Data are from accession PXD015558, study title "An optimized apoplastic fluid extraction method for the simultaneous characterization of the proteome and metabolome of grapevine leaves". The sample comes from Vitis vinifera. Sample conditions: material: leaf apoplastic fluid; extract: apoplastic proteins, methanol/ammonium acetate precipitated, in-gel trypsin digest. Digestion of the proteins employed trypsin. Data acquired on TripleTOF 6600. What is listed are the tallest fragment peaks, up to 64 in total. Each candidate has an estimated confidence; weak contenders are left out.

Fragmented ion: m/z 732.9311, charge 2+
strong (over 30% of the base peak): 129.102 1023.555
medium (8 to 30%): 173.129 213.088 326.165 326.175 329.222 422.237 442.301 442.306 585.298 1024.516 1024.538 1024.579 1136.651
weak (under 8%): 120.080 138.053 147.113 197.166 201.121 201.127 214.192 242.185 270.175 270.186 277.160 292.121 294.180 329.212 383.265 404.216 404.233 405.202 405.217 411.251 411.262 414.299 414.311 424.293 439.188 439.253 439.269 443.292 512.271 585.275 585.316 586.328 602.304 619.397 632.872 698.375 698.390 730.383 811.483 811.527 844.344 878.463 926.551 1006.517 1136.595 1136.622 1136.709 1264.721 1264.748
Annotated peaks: 147.113 is y1, 294.180 is y2, 422.237 is y3, 585.298 is y4, 698.390 is y5, 811.483 is y6, 1023.555 is y8, 512.271 is y8^2+, 1136.622 is y9, 1264.721 is y10, 632.872 is y10^2+, 201.121 is b2, 329.222 is b3, 442.301 is b4, 586.328 is b10^2+, 129.102 is y1-H2O, 277.160 is y2-NH3, 404.233 is y3-H2O, 405.217 is y3-NH3, 1006.517 is y8-NH3, 424.293 is b4-H2O, 173.129 is a2, 414.311 is a4, 326.165 is IPD internal, 439.188 is YQF internal, 439.253 is IPDL internal, 730.383 is PDLIYQ internal, 120.080 is imm(F)
Matches:
1. SIKIPDLIYQFK | near certain, 99%
Modified residues: none
Formula: C71H113N15O18
Monoisotopic mass: 1463.8388 Da
Precursor error: +6.0 ppm
Share of listed intensity explained: 60%
Bond coverage: 9 of 11
Source protein: Putative aspartyl protease (VvCHDp000349_0, A0A438FXM4)
Residues: 285-296
Neutral mass: 1463.848 Da
Residues whose order the peaks leave open: S1-I2, P5-D6